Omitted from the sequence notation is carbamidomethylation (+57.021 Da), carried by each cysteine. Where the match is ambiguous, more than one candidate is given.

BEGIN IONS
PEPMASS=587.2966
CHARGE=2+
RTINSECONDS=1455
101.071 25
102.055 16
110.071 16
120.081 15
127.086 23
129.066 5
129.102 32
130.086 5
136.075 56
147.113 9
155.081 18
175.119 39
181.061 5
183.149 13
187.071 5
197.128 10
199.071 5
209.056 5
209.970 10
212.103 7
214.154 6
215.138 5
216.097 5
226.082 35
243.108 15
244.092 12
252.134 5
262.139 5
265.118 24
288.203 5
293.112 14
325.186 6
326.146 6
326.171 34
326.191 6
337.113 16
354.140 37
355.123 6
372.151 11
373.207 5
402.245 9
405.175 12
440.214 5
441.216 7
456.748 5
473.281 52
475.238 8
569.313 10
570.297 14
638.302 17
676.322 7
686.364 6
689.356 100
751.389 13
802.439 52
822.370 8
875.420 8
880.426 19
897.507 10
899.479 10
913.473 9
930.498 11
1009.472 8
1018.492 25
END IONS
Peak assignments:
m/z 689.356: y6
m/z 802.439: y7
m/z 473.281: y4
m/z 175.119: y1
m/z 354.140: b3-H2O
m/z 226.082: b2-H2O
m/z 101.071: imm(Q)
m/z 102.055: a1
m/z 243.108: int. NQ
m/z 570.297: y5-H2O
m/z 244.092: b2
m/z 930.498: y8
m/z 372.151: b3
m/z 197.128: int. LT-H2O
m/z 402.245: y3
m/z 913.473: y8-NH3
m/z 355.123: b3-NH3
m/z 187.071: int. DA
m/z 456.748: y8-H2O++
m/z 216.097: a2
m/z 288.203: y2
m/z 215.138: int. LT
Peptide matches: {"ENQLTDANIR": "99%"}
Mods: none
Formula: C47H80N16O19
Calculated monoisotopic mass: 1172.5786 Da
Observed mass: 1172.579 Da

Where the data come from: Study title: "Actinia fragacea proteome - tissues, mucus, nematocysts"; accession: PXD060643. The biological source of the sample is Actinia fragacea. Recorded for this sample: extract: SDT buffer protein extract, trypsin digest. The digesting enzyme was trypsin. Spectrometer: Q Exactive HF.